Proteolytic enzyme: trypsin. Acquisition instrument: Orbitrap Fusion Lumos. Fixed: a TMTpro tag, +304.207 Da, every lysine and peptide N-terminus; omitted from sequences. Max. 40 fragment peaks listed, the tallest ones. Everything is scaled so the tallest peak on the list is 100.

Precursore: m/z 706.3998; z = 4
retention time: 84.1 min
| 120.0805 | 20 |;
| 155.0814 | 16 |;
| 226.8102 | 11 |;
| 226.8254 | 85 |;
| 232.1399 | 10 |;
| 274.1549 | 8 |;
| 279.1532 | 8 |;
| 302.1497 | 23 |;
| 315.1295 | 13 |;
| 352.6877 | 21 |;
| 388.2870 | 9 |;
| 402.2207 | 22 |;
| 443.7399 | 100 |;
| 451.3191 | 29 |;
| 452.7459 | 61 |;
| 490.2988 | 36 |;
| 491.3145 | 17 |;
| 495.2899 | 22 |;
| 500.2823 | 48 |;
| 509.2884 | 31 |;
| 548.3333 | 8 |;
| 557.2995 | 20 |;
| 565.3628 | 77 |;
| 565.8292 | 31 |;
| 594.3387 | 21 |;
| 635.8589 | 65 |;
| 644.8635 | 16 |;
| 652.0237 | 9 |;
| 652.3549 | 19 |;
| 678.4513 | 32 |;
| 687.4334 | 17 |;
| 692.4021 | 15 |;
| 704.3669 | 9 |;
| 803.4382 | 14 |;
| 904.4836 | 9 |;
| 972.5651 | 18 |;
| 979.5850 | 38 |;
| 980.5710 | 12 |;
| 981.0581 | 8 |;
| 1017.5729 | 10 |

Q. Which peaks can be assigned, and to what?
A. 120.0805 immonium F, 155.0814 internal-PG, 279.1532 b2++, 302.1497 internal-PGF, 315.1295 internal-QGE, 352.6877 b3++, 402.2207 b4++, 443.7399 b5-H2O++, 451.3191 y1, 452.7459 b5++, 490.2988 y6++, 500.2823 b6-H2O++, 509.2884 b6++, 548.3333 y2-NH3, 557.2995 b2, 565.3628 y2, 565.8292 b7++, 594.3387 b8++, 635.8589 b9-H2O++, 644.8635 b9++, 678.4513 y3, 692.4021 b10-H2O++, 704.3669 b3, 803.4382 b4, 904.4836 b5, 979.5850 y6, 1017.5729 b6

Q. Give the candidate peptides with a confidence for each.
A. N(deam)HFVTILGTIQGEQPGFINK
How sure: probable, 95%

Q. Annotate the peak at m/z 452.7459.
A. The peak at m/z 452.7459 is assigned to b5++, which represents the first 5 residues (NHFVT), charge 2+.

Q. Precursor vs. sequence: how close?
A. Theory gives m/z 706.3979; the error is then +2.7 ppm.

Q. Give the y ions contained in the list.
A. y1, y2, y3 and y6.